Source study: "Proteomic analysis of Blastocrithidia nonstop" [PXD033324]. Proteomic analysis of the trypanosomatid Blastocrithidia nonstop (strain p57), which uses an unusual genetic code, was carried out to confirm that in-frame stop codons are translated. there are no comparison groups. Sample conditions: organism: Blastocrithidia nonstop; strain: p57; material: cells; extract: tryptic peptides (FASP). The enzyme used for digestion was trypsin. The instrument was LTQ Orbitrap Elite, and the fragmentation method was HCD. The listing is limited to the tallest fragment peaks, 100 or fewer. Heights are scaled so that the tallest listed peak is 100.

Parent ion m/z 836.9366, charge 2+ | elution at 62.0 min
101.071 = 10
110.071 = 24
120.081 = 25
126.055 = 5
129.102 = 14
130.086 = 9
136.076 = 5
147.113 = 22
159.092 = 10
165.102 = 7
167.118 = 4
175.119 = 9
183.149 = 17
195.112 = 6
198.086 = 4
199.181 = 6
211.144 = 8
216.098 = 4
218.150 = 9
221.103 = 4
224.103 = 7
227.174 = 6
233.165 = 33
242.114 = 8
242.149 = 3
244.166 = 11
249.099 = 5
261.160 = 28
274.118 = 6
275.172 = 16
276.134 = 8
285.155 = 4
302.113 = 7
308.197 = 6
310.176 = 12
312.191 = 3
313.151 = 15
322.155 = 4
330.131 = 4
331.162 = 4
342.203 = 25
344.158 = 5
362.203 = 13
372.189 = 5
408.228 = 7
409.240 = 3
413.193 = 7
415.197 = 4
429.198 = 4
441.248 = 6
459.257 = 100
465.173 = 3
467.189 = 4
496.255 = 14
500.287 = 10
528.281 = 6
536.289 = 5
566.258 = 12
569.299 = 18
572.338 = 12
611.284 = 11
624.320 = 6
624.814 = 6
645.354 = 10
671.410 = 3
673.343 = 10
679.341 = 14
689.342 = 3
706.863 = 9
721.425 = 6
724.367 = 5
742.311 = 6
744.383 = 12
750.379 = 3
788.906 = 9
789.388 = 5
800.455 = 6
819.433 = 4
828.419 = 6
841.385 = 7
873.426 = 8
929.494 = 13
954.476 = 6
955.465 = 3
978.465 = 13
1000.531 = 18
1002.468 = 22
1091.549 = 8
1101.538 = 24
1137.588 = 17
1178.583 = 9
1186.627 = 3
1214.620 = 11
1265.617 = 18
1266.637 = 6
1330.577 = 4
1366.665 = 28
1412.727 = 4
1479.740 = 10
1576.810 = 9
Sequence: FIFQHAEEVIPSGAK
Est. probability: 0.99
PTMs: none
Elemental formula: C78H117N19O22
Calculated monoisotopic mass: 1671.8621 Da
Mass error: -2.0 ppm
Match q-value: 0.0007
Assigned peaks: 101.07 [immonium Q], 110.07 [immonium H], 120.08 [immonium F], 129.10 [y1-H2O], 130.09 [y1-NH3], 147.11 [y1], 183.15 [int IP-CO], 198.09 [int SGA-H2O], 211.14 [int IP], 216.10 [int SGA], 218.15 [y2], 224.10 [int PSG-H2O], 233.17 [a2], 242.11 [int PSG], 261.16 [b2], 275.17 [y3], 276.13 [int FQ], 313.15 [int PSGA], 330.13 [int AEE], 342.20 [int EVI], 362.20 [y4], 408.23 [b3], 413.19 [int FQH], 429.20 [int AEEV], 441.25 [y5-H2O], 459.26 [y5], 467.19 [int HAEE], 536.29 [b4], 569.30 [y11(2+)], 572.34 [y6], 624.32 [y12-H2O(2+)], 624.81 [y12-NH3(2+)], 645.35 [a5], 671.41 [y7], 673.34 [b5], 706.86 [y13(2+)], 744.38 [b6], 800.46 [y8], 828.42 [p-NH3(2+)], 873.43 [b7], 929.49 [y9], 1000.53 [y10], 1002.47 [b8], 1101.54 [b9], 1137.59 [y11], 1186.63 [a10], 1214.62 [b10], 1412.73 [y13]